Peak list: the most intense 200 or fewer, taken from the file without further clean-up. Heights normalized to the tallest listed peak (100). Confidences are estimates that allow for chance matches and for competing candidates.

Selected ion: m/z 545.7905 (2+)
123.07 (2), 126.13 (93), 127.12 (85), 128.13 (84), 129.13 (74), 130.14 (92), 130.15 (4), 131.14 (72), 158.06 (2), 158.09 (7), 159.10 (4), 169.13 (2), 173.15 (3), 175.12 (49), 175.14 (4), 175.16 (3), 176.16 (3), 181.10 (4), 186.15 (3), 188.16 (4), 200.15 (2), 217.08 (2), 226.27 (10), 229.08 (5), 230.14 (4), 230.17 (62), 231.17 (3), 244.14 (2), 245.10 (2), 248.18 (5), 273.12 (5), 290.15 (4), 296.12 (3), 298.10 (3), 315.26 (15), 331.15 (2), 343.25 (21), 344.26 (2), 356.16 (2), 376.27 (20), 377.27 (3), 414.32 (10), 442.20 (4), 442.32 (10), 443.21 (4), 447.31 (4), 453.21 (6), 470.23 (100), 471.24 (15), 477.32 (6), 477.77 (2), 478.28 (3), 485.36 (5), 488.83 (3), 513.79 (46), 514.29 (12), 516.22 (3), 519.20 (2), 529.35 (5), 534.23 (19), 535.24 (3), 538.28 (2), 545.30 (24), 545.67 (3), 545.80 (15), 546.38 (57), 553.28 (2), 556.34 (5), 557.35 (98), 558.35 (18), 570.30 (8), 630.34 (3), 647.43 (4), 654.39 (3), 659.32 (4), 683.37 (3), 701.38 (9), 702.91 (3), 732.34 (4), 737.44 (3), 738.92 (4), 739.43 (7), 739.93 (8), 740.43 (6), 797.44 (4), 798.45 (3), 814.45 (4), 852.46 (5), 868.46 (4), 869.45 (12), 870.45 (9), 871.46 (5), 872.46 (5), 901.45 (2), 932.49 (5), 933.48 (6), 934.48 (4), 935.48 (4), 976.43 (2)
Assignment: (tmt)-LVDPM(ox)DR [secure]
Theoretical neutral mass: 1089.5691 Da
Error: -2.5 ppm
Explained intensity: 72%
Bond coverage: 6 of 6
Stretches of unproven order: none
Peak labels: {"470.23": "y4-64", "557.35": "b3", "126.13": "reporter ion", "130.14": "reporter ion", "127.12": "reporter ion", "128.13": "reporter ion", "129.13": "reporter ion", "131.14": "reporter ion", "230.17": "whole tag", "175.12": "y1", "513.79": "precursor-64^2+", "343.25": "b1", "534.23": "y4", "558.35": "b3 13C", "471.24": "y4-64 13C", "315.26": "a1", "514.29": "precursor-64^2+ 13C", "442.32": "b2", "414.32": "a2", "158.09": "y1-17", "852.46": "b6-64", "529.35": "a3", "273.12": "y2-17", "290.15": "y2", "516.22": "y4-18", "231.17": "whole tag 13C", "654.39": "b4", "737.44": "b5-64", "344.26": "b1 13C"}

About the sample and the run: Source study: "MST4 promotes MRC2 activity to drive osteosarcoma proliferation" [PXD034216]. Sample organism: Homo sapiens. Cell pellets lysed in SDT buffer, FASP trypsin digestion, TMT 6-plex labelling, high-pH reverse-phase fractionation, nanoLC C18 separation, Orbitrap data-dependent top10 HCD acquisition in positive mode. Cleavage enzyme: trypsin. Data were collected with HCD fragmentation on Orbitrap Fusion.